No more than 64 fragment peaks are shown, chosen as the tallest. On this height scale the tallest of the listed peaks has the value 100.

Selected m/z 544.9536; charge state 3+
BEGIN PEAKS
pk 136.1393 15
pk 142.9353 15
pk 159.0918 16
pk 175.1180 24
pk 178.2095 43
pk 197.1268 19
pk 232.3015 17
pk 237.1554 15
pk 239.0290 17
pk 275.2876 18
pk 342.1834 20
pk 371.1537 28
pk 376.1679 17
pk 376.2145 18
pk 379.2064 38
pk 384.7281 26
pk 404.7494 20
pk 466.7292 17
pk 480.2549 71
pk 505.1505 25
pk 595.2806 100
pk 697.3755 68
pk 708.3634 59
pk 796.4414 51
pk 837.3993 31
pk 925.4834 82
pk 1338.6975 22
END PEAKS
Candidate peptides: {"WRLPSGVEIDTGFR": "99%"}
Error: -1.8 ppm
Matched intensity: 60%
Bond coverage: 7 of 13
Precursor neutral mass: 1631.839 Da
Residues the ladder does not order: W1-G6, G12-F13
Peak labels: imm(W) at 159.09, y1 at 175.12, y3 at 379.21, y4 at 480.25, y5 at 595.28, b6 at 697.38, y6 at 708.36, b7 at 796.44, y7 at 837.40, b8 at 925.48

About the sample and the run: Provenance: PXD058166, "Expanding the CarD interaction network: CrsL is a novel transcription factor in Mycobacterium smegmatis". Species of origin: Mycolicibacterium smegmatis. Sample details: material: cells; genotype: wild type (untagged); time: stationary phase (24 h); medium: Middlebrook 7H9 with 0.2% glycerol and 0.05% Tween 80; extract: anti-FLAG immunoprecipitation eluate. Digestion: trypsin. Run on Orbitrap Fusion Lumos, fragmented with HCD.